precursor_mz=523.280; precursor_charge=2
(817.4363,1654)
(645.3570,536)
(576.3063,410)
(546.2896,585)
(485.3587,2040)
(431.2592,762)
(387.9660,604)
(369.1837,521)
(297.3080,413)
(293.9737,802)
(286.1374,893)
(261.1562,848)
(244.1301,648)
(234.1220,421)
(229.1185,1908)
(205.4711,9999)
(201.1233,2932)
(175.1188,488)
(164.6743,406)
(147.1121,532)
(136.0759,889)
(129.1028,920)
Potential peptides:
1. VETAVDAVNK (confidence 0.99)
Mods: none
Formula: C44H76N12O17
Explained intensity: 42%
Cleavages seen: 6 of 9
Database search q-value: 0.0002
Precursor neutral mass: 1044.545 Da
Labelled peaks:
m/z 129.1028: y(1)-H2O
m/z 147.1121: y(1)
m/z 201.1233: a(2)
m/z 229.1185: b(2)
m/z 244.1301: y(2)-NH3
m/z 261.1562: y(2)
m/z 286.1374: int. AVD
m/z 431.2592: y(4)
m/z 546.2896: y(5)
m/z 645.3570: y(6)
m/z 817.4363: y(8)

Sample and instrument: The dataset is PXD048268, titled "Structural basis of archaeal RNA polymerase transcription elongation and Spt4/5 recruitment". The sample was taken from Pyrococcus furiosus. The sample: strain: HisOnly; material: His-tag affinity eluate from cell lysate; genotype: plasmid expressing 6xHis-tag only; treatment: pulldown bait: His-tag only (control); time: 12 hours growth; medium: half-strength SME with yeast extract, peptone, pyruvate; setting: 95 °C, anaerobic. The digesting enzyme was trypsin. Data were collected on Q Exactive HF.